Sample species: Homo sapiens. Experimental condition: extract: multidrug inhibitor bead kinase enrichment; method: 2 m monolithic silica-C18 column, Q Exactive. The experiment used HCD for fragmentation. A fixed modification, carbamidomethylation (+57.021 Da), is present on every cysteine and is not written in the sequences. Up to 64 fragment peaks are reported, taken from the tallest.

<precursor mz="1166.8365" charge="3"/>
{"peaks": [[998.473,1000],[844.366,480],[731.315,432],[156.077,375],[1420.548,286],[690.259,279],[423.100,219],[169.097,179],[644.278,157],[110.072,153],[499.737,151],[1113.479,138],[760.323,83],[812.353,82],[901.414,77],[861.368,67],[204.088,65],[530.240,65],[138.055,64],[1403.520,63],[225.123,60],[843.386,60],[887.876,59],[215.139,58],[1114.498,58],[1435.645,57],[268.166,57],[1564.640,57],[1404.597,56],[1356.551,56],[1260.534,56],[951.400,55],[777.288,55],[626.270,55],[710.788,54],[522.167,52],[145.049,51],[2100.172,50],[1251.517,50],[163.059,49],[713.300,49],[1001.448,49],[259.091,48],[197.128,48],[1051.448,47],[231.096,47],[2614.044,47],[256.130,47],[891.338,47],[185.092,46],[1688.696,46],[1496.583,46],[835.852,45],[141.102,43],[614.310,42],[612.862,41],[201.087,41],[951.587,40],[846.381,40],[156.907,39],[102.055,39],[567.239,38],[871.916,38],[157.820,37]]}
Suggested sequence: ELEEETGYKGDIAECSPAVCM(ox)DPGLSNCTIH
Estimated probability: 99%
Modifications: oxidation on M21 | Elemental formula: C143H224N38O56S4 | Intensity explained: 78% | Protein match: ADP-sugar pyrophosphatase (NUDT5, Q9UKK9) | Residues whose order the peaks leave open: E1-T6, G7-Y8, K9-D11, I12-A13, E14-C15, P17-A18, G24-S26, C28-I30
Peak assignments:
998.473  y9
844.366  y15++
731.315  b6
156.077  y1
1420.548  y12
690.259  int. PAVCM(ox)D
423.100  int. CM(ox)D
169.097  int. PA
644.278  y5
110.072  imm. H
499.737  y9++
1113.479  y10
760.323  y13++
901.414  y8
530.240  y4
1403.520  y12-NH3
225.123  b2-H2O
887.876  y16++
215.139  a2
1435.645  b13
268.166  int. PAV
1260.534  y11
951.400  b8
626.270  b11++
710.788  y12++
522.167  int. VCM(ox)D
1251.517  b11
713.300  b6-H2O
259.091  int. EE
231.096  int. ET
256.130  int. SPA
185.092  int. SP
835.852  y15-NH3++
141.102  int. PA-CO
201.087  int. AE
102.055  a1